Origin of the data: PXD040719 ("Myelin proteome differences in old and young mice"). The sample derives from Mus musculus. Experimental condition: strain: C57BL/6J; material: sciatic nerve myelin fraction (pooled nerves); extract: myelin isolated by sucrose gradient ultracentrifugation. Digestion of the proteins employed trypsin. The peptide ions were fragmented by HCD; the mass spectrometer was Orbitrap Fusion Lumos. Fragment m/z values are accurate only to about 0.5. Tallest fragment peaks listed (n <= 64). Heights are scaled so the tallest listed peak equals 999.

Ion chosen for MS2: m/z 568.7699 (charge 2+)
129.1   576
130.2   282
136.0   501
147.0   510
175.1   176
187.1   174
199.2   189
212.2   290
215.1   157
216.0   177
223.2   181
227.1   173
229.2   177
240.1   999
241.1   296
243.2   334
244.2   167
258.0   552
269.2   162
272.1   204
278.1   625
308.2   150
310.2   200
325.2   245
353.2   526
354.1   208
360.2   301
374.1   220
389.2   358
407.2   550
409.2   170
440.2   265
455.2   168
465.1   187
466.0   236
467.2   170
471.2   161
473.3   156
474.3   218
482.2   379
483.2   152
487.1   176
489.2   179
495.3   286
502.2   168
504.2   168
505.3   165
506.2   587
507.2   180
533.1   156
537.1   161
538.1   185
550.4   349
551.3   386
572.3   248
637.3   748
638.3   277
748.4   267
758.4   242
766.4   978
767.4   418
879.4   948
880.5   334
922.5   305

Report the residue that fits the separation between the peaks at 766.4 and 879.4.
Between the peaks lies a gap of 113.0, matching leucine or isoleucine (L/I), for which the residue mass is 113.1.

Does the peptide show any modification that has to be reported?
Nope.

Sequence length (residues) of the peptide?
A total of 9 residues.

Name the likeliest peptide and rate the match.
EQLEMVEMK
Estimated probability: 99%
Close rivals: nothing close

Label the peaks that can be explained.
129.1 y1-H2O, 147.0 y1, 240.1 b2-H2O, 258.0 b2, 278.1 y2, 353.2 b3-H2O, 407.2 y3, 440.2 y7++, 482.2 b4-H2O, 489.2 y4-NH3, 504.2 y8++, 506.2 y4, 507.2 y4 13C, 637.3 y5, 638.3 y5 13C, 748.4 y6-H2O, 766.4 y6, 767.4 y6 13C, 879.4 y7, 880.5 y7 13C

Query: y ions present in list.
y1, y2, y3, y4, y5, y6, y7 and y8.

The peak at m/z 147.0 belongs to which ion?
Peak m/z 147.0 -> y1: the last residue (K), charge 1+.